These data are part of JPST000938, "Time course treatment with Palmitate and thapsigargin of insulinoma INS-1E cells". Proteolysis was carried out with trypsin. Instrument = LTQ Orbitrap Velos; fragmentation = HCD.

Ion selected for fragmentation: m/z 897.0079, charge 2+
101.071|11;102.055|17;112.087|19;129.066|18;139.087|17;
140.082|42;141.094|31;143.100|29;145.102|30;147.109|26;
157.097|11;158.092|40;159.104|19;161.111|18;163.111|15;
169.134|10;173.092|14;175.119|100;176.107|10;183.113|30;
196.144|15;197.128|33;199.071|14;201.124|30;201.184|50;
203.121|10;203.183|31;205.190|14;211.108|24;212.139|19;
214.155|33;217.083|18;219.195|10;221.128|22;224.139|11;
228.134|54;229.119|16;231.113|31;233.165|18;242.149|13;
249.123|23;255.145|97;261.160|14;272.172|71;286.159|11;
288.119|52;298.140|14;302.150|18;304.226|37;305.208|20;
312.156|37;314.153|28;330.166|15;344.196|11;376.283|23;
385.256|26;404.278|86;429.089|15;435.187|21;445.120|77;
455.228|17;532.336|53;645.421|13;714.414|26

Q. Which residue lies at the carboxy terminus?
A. Arginine, R.

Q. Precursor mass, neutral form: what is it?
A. Subtract 1.00728 from the m/z and multiply the result by 2: 1792.001 Da.

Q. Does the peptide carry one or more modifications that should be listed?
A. Yes, specifically an iTRAQ 8-plex tag on the N-terminus.

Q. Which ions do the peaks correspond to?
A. 175.119 [y1 +R]; 272.172 [y2 +P]; 385.256 [y3 +I]; 714.414 [y6 +LSE]; 404.278 [b1 +(+304.21)-V]; 532.336 [b2 +Q]; 645.421 [b3 +I]; 158.092 [y1-NH3]; 255.145 [y2-NH3]; 376.283 [a1]; 288.119 [internal-TAD]; 312.156 [internal-LSE-H2O]; 330.166 [internal-LSE]; 435.187 [internal-FTAD]; 101.071 [Q immonium]; 102.055 [E immonium]; 112.087 [R-NH3 immonium]; 305.208 [tag ion]

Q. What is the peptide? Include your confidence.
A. (+304.21)-VQIFTADLSEIPR (firm)

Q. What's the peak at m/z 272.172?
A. The ion observed at m/z 272.172 is y2. It represents the last 2 residues (PR), charge 1+.

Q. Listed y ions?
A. y1, y2, y3 and y6.